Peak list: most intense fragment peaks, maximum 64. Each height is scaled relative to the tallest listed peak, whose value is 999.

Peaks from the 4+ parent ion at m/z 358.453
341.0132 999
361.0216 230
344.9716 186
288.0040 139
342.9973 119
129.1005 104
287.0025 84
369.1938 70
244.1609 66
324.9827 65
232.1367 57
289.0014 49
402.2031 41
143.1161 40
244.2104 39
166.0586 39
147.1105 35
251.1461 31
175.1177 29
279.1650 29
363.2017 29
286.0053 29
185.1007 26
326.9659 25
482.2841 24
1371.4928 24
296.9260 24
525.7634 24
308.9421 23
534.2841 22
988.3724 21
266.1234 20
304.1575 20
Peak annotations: 369.1938 -> y3; 232.1367 -> y2; 402.2031 -> y10+++; 175.1177 -> y1; 363.2017 -> y6++; 185.1007 -> y3++; 482.2841 -> y4; 525.7634 -> y9-NH3++; 534.2841 -> y9++
Sequence: LIHQVDDKIHGR - 90%
Modifications: none | Theoretical neutral mass: 1429.7790 Da | Explained intensity: 12% | Backbone bonds with an ion: 7 of 11 | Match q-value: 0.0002 | Stretches of unproven order: Q4-D6, D7-K8

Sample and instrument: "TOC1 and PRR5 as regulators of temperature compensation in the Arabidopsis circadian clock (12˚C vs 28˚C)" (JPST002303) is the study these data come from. The origin of the sample is Arabidopsis thaliana. Digestion of the proteins employed trypsin. The mass spectrometer used was Orbitrap Exploris 480, with HCD as the fragmentation method.